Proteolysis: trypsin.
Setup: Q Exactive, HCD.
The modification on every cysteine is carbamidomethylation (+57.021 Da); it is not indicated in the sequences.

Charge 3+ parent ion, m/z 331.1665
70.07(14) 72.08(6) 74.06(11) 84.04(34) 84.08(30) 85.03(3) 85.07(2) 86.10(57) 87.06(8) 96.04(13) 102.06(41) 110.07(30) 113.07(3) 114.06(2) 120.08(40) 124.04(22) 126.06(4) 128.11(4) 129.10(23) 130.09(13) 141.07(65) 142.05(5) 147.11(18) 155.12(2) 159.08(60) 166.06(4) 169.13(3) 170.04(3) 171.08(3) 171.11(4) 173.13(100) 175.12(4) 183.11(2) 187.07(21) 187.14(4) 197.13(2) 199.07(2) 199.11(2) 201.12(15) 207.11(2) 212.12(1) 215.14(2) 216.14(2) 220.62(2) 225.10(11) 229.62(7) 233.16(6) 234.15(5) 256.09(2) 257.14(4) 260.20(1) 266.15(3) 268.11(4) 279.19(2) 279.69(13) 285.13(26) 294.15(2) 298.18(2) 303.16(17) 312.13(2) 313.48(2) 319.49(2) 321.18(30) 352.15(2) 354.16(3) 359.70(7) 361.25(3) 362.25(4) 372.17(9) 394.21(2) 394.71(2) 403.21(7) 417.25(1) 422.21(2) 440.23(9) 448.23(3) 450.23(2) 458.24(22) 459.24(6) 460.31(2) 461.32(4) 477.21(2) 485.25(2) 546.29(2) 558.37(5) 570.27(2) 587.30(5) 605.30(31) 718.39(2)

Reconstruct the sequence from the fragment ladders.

The 3+ precursor ion, m/z 331.1665, has neutral mass 990.478 Da.

From a start of water plus a proton (19.018), the y ions read from the C-terminal end:
y1 147.11: +128.09 = K
y2 234.15: +87.04 = S
y3 321.18: +87.03 = S
y4 458.24: +137.06 = H
y5 605.30: +147.06 = F
y6 718.39: +113.09 = L/I
MH+ - last y ion: 273.09 = a gap (could be C(+57.02) + L/I, or S + W, in either order)

These singly charged ions give only part of the sequence: [273.09]LFHSSK. L is written for L/I.

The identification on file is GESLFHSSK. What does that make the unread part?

273.09 = GES (calculated 273.096)
The whole peptide comes to 990.477 Da, against 990.478 measured.

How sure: 0.99
Ions assigned: 147.11 [y1]; 74.06 [y1++]; 234.15 [y2]; 321.18 [y3]; 458.24 [y4]; 229.62 [y4++]; 605.30 [y5]; 303.16 [y5++]; 718.39 [y6]; 359.70 [y6++]; 403.21 [y7++]; 187.07 [b2]; 129.10 [y1-H2O]; 130.09 [y1-NH3]; 216.14 [y2-H2O]; 440.23 [y4-H2O]; 220.62 [y4-H2O++]; 587.30 [y5-H2O]; 294.15 [y5-H2O++]; 394.21 [y7-H2O++]; 256.09 [b3-H2O]; 159.08 [a2]; 173.13 [int. SL-CO]; 183.11 [int. SL-H2O]; 201.12 [int. SL]; 225.10 [int. HS]; 257.14 [int. FH-CO]; 285.13 [int. FH]; 312.13 [int. HSS]; 354.16 [int. FHS-H2O]; 372.17 [int. FHS]; 485.25 [int. SLFH]; 84.04 [imm E-H2O]; 84.08 [imm K-NH3]; 86.10 [imm L/I]; 102.06 [imm E]; 110.07 [imm H]; 120.08 [imm F]